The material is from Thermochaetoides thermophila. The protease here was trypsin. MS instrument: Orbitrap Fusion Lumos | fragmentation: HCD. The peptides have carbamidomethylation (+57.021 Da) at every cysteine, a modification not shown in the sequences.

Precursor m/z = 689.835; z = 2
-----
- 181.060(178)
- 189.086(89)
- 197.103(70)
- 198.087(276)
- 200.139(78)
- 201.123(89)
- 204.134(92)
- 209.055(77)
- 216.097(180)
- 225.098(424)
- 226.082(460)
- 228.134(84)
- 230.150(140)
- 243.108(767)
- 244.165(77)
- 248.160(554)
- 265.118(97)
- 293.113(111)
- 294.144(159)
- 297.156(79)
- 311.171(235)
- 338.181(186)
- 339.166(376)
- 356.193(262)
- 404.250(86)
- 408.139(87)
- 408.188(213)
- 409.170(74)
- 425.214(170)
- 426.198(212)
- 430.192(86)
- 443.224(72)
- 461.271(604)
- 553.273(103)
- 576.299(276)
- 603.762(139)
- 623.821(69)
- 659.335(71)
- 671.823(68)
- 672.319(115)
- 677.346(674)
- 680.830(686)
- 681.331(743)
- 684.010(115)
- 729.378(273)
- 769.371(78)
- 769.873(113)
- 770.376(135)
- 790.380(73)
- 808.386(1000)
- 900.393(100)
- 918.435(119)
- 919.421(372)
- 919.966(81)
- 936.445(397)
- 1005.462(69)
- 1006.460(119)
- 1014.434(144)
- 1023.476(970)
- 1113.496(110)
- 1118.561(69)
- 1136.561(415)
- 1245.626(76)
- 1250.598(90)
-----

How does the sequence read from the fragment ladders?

The 2+ precursor at m/z 689.835 corresponds to a neutral mass of 1377.655 Da.

With water plus a proton (19.018) as the starting point, the y ladder from the C-terminus reads:
y2 248.160: +229.142 = a gap that could be K + T
y ion 404.250: +156.090 = a gap that could be R, or G + V
y ion 461.271: +57.021 = G
y ion 576.299: +115.028 = D
y ion 677.346: +101.047 = T
y ion 808.386: +131.040 = M
y ion 936.445: +128.059 = Q
y ion 1023.476: +87.031 = S
y ion 1136.561: +113.085 = L/I
y ion 1250.598: +114.037 = N
Step from the final y ion to the whole peptide (MH+): 128.06 = Q

Take a proton (1.007) as the start and read the b series from the N-terminus:
b2 243.108: +242.101 = a gap that could be N + Q
b3 356.193: +113.085 = L/I
b4 443.224: +87.031 = S

The steps fix QNLSQMTDG{156.090}{229.142}, where a mass stands for residues that they leave open. L is written for L/I.

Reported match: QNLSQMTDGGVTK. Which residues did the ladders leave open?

156.090: GV, 156.090 by calculation
229.142: TK, 229.143 by calculation
Total: 1377.656 Da calculated, 1377.655 Da from the precursor.

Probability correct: 99%
Fragment annotation: 198.087 int SQ-H2O, 200.139 int NL-CO, 201.123 int LS, 216.097 int SQ, 225.098 b2-H2O, 226.082 b2-NH3, 228.134 int NL, 230.150 y2-H2O, 243.108 b2, 248.160 y2, 338.181 b3-H2O, 339.166 b3-NH3, 356.193 b3, 404.250 y4, 425.214 b4-H2O, 426.198 b4-NH3, 443.224 b4, 461.271 y5, 553.273 b5-H2O, 576.299 y6, 659.335 y7-H2O, 677.346 y7, 680.830 precursor-H2O²⁺, 681.331 precursor-H2O²⁺ 13C, 790.380 y8-H2O, 808.386 y8, 900.393 b8-H2O, 918.435 y9-H2O, 919.421 y9-NH3, 936.445 y9, 1005.462 y10-H2O, 1014.434 b10-H2O, 1023.476 y10, 1113.496 b11-H2O, 1136.561 y11, 1250.598 y12